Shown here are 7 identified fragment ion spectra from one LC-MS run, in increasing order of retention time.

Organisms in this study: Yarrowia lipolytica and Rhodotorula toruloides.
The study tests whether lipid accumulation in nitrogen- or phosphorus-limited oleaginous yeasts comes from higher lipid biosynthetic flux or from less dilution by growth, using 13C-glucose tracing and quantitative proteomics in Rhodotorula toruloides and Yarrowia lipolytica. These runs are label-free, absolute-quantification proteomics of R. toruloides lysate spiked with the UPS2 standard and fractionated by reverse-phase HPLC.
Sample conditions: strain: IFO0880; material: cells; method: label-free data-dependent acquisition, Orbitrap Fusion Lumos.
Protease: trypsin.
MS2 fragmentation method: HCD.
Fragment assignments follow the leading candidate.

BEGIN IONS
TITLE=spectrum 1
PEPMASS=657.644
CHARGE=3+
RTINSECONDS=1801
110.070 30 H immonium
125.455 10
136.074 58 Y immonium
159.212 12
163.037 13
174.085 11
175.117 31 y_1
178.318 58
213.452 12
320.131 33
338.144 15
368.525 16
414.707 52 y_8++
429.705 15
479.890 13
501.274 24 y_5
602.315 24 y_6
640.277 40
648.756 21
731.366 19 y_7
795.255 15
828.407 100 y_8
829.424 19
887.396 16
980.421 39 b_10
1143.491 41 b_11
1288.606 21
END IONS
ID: QVHASPTDSGYPETPASAR
Conf.: 90%
PTMs: none; Molecular formula: C83H127N25O31; Order taken from the database: Q1-G10, P15-A18

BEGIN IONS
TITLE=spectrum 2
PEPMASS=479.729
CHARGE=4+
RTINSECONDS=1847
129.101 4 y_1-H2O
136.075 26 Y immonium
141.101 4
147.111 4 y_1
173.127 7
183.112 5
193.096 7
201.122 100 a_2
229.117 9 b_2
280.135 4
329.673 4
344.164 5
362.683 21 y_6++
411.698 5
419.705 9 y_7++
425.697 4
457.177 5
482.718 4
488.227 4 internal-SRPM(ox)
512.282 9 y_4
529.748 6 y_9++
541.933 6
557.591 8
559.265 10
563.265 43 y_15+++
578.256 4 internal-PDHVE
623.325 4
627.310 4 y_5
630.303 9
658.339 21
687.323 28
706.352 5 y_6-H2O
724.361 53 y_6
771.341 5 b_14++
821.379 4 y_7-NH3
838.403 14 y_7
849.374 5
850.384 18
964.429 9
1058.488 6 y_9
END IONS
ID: DLSRPM(ox)AAGYNPDHVEK
Conf.: 99%
PTMs: oxidation on M6; Molecular formula: C81H126N24O28S; Order taken from the database: D1-L2, S3-A8, G9-Y10, V15-E16

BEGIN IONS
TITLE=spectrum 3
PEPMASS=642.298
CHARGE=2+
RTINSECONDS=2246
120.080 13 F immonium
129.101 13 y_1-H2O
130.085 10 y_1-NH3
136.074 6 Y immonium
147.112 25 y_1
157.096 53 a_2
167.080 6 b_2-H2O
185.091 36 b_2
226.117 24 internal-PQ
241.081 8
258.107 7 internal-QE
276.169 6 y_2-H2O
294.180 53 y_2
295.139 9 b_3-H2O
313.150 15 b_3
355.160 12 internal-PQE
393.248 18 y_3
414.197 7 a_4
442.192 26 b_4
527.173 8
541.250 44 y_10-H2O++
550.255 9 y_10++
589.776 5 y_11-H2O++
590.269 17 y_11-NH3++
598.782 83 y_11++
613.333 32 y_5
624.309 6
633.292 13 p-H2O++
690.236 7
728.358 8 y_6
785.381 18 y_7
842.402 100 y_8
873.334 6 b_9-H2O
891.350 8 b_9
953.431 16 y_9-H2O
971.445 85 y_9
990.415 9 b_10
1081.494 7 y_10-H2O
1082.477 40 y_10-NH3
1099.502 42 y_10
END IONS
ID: SPQEGGDGYVFK
Conf.: 99%
PTMs: none; Molecular formula: C57H82N14O20; From protein: FGENESH: predicted gene_16.117 protein (SEY1, A0A0K3CRV0); Residues: 306-317; Organism: Rhodotorula toruloides; Order taken from the database: G8-Y9

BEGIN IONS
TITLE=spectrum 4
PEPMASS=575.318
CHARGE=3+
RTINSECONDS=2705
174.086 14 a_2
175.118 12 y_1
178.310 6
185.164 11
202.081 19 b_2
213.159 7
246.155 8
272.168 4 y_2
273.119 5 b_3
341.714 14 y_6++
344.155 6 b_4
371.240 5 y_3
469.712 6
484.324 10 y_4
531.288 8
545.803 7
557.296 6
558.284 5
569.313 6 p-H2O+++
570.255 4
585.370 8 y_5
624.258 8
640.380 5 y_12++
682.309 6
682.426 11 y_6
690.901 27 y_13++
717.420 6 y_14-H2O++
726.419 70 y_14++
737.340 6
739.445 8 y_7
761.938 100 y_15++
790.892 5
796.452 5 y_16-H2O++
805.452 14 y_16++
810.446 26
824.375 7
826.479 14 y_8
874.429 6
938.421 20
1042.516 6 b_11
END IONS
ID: NSAATRPSISGPTLVPR
Conf.: 99%
PTMs: none; Molecular formula: C73H126N24O24; From protein: histidine kinase (FGENESH: predicted gene_3.209, A0A0K3CB90); Residues: 226-242; Organism: Rhodotorula toruloides; Order taken from the database: R6-I9
Likely interfering peptide: LVNSLM(ox)MNGR (2+), giving b_2 213.16, y_5 624.26, y_6 737.34, y_7 824.38, y_8 938.42

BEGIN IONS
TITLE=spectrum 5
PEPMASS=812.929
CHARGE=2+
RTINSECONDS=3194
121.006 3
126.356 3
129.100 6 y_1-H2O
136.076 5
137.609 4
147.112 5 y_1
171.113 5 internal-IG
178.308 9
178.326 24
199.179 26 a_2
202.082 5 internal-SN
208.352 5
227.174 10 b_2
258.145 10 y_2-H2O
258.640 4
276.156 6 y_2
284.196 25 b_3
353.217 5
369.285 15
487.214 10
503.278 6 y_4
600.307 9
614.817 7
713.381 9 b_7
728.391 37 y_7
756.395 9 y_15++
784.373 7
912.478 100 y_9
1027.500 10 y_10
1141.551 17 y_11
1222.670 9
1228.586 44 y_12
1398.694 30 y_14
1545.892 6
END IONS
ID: IIGLSNDPSPGANIEK
Conf.: 99%
PTMs: none; Molecular formula: C70H117N19O25; Order taken from the database: P8-S9, P10-A12, N13-I14

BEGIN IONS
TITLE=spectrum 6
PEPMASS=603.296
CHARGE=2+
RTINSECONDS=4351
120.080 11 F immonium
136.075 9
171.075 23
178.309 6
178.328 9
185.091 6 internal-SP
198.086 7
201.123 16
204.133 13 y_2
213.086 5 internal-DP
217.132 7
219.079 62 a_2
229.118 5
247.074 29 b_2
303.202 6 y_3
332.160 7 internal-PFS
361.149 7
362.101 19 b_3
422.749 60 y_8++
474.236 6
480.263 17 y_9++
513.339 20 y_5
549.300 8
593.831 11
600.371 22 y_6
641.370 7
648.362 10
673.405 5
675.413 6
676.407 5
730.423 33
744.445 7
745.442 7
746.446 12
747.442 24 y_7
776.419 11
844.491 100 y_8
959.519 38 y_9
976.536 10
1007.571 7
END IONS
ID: DMDPFSPIVGK
Conf.: 99%
PTMs: none; Molecular formula: C54H84N12O17S; Order taken from the database: D1-M2, P7-I8, G10-K11

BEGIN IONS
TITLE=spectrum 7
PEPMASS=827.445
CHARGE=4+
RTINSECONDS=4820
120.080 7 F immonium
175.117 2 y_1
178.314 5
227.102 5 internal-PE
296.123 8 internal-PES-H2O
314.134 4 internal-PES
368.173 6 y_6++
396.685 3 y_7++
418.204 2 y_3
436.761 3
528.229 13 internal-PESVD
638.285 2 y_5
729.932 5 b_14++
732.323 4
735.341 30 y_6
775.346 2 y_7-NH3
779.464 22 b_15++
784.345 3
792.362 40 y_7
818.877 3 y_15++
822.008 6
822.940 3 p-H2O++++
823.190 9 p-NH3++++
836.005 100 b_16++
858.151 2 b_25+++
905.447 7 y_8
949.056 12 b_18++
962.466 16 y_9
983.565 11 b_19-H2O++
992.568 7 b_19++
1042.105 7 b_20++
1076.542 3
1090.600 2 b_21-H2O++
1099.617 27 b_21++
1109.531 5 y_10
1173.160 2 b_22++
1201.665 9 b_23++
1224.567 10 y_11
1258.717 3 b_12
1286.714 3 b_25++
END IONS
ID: APRPALATRPQVSLVLPESVDFGLGPGYNER
Conf.: 99%
PTMs: none; Molecular formula: C148H236N42O44; Order taken from the database: A1-V12, S13-L14, P17-E18, G27-Y28, N29-E30